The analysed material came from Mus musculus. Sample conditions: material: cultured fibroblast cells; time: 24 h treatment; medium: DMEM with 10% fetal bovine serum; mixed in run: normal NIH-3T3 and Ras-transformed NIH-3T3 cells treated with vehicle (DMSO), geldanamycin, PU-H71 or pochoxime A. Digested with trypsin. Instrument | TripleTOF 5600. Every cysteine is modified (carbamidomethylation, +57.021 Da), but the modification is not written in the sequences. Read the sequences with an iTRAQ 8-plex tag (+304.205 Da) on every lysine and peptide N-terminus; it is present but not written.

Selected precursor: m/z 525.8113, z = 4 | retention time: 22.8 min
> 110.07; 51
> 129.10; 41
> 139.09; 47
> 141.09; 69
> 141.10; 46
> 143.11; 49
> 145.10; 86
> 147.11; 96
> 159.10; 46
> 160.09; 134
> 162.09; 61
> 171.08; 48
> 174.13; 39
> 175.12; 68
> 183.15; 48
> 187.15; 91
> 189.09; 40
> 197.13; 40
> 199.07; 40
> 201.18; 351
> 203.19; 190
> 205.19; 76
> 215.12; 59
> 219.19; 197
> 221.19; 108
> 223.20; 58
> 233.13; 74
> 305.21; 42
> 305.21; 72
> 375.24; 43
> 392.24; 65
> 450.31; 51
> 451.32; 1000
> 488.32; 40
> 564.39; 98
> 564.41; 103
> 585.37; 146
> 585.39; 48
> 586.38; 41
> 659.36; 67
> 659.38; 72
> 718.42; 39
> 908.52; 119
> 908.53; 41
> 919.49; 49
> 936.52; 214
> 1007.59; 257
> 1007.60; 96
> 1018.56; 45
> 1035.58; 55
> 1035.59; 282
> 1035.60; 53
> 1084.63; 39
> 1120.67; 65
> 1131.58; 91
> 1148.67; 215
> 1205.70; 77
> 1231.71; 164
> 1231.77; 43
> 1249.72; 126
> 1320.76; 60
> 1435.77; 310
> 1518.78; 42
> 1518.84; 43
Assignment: SQRPYVLTADTLK (confident)
Modifications: only the fixed ones
Chemical formula: C80[13C]14H158N24[15N]2O27
Calculated mass: 2099.2200 Da
Precursor error: -1.9 ppm
Matched intensity: 48%
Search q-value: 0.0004
Protein's organism: Mus musculus
Residues whose order the peaks leave open: Q2-Y5
Annotated peaks:
tag ion: 305.21
b1+: 392.24
y1+: 451.32
y2+: 564.41
b3-NH3+: 659.38
a5+: 908.52
b5-NH3+: 919.49
b5+: 936.52
a6+: 1007.59
b6-NH3+: 1018.56
b6+: 1035.59
b7+: 1148.67
b8-H2O+: 1231.71
b8+: 1249.72
b9+: 1320.76
b10+: 1435.77
b11-H2O+: 1518.84